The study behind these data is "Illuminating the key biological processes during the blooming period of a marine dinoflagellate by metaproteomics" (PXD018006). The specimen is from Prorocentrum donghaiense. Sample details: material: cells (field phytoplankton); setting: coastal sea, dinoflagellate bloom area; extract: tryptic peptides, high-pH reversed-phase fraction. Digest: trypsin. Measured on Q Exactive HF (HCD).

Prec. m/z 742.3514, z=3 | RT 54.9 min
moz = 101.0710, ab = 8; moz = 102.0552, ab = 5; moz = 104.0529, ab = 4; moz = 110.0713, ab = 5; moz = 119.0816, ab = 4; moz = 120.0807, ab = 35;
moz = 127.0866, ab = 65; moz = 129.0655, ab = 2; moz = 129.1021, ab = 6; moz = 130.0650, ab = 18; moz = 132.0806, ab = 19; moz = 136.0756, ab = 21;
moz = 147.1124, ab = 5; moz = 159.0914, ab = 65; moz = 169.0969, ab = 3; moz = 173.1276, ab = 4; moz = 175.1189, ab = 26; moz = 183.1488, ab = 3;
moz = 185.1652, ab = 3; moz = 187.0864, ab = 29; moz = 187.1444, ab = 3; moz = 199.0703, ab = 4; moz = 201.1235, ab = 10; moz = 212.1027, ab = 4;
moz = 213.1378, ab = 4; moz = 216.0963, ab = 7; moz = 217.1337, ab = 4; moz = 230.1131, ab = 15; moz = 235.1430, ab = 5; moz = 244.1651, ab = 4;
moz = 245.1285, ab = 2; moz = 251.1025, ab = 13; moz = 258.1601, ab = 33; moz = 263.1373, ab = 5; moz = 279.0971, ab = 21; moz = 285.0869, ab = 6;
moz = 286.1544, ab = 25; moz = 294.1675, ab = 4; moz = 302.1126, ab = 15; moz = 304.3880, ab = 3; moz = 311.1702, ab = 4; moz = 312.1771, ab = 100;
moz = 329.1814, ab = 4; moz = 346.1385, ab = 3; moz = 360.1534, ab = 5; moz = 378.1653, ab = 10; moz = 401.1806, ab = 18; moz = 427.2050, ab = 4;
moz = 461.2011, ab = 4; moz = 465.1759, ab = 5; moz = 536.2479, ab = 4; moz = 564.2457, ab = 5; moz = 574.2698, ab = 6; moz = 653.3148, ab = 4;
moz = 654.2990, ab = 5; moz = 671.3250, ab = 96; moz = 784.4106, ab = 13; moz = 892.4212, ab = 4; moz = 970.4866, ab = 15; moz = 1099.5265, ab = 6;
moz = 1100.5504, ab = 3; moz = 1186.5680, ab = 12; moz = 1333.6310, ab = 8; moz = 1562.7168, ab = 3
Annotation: y_1 = 175.1189; y_2 = 312.1771; y_3 = 427.2050; y_4 = 574.2698; y_5 = 671.3250; y_6 = 784.4106; y_7 = 970.4866; y_8 = 1099.5265; y_9 = 1186.5680; y_10 = 1333.6310; b_2 = 286.1544; b_3 = 401.1806; b_4 = 564.2457; b_7 = 892.4212; y_2-H2O = 294.1675; y_5-H2O = 653.3148; y_5-NH3 = 654.2990; a_2 = 258.1601; a_4 = 536.2479; internal VT-CO = 173.1276; internal VT = 201.1235; internal TQ-H2O = 212.1027; internal PF-CO = 217.1337; internal TQ = 230.1131; internal YV-CO = 235.1430; internal PF = 245.1285; internal DY-CO = 251.1025; internal YV = 263.1373; internal DY = 279.0971; internal WD = 302.1126; internal VTQ-H2O = 311.1702; internal VTQ = 329.1814; internal PFD = 360.1534; internal DYV = 378.1653; internal WDY = 465.1759; imm. Q = 101.0710; imm. E = 102.0552; imm. H = 110.0713; imm. F = 120.0807; imm. Y = 136.0756; imm. W = 159.0914
Proposed sequence: VWDYVTQFSEWIPFDHR
ID confidence: 99%
PTMs: none
Molecular formula: C107H141N25O28
Calculated monoisotopic mass: 2224.0378 Da
Precursor mass error: -2.4 ppm
Protein match: UDP-galactopyranose mutase C-terminal domain-containing protein (PCOR1329_LOCUS80272, A0ABN9XZD4)
Residues: 20-36
Residues the ladder does not order: V1-W2, V5-Q7